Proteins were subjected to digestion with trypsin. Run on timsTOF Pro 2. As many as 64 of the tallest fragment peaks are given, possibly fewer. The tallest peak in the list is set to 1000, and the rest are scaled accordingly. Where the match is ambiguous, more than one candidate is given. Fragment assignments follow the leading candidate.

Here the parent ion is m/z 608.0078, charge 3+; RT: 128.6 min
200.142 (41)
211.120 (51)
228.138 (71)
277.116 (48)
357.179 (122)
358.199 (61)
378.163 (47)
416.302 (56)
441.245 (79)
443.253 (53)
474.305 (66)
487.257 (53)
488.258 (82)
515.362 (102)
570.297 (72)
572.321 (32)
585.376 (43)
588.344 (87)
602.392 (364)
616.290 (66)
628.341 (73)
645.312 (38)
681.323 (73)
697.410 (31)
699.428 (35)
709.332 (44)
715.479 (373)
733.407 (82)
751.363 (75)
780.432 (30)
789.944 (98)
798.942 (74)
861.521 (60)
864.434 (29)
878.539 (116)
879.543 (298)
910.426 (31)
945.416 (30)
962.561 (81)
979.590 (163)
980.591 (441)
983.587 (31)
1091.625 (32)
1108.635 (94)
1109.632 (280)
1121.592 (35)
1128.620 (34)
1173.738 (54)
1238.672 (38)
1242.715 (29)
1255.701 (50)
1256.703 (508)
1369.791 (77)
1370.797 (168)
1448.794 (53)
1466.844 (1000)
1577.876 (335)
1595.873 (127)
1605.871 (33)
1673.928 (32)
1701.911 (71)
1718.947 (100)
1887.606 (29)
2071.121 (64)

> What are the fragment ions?
y3 = 416.302, y4 = 515.362, y5 = 602.392, y6 = 715.479, y7 = 878.539, y8 = 979.590, y9 = 1108.635, y10 = 1255.701, b2 = 228.138, b3 = 357.179, y5-NH3 = 585.376, y7-NH3 = 861.521, y8-NH3 = 962.561, y9-NH3 = 1091.625, y10-NH3 = 1238.672, y12-NH3 = 1448.794, y13-NH3 = 1577.876, a2 = 200.142, FET internal = 378.163, EPLF internal = 487.257, PLFETY internal = 751.363

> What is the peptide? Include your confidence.
NLEPLFETYLSVLRK
Assignment confidence: 99%